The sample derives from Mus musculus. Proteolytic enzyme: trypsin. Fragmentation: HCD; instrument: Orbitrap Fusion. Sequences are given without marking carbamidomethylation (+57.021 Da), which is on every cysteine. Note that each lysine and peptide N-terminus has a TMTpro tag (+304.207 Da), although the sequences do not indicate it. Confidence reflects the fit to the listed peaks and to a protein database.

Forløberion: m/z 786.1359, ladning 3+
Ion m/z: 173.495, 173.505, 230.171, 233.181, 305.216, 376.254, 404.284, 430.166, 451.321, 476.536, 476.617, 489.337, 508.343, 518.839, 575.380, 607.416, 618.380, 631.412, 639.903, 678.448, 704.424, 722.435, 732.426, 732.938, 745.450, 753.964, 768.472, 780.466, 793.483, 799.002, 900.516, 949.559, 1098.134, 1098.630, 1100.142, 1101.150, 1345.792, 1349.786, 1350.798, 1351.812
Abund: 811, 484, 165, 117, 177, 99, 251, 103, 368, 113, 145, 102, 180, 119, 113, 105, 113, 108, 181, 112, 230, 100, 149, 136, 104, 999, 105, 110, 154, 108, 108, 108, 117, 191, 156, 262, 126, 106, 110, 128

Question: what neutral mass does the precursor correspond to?
It comes to 2355.386 Da, via (m/z − 1.00728) × 3.

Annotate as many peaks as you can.
451.321 y1 | 678.448 y3 | 793.483 y4 | 949.559 y6 | 518.839 b4 2+ | 575.380 b5 2+ | 639.903 b6 2+ | 704.424 b7 2+ | 732.938 b8 2+ | 780.466 prec-NH3 3+ | 305.216 cleaved tag

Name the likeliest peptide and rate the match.
KELGLEEGVDNLK
Match confidence: 99%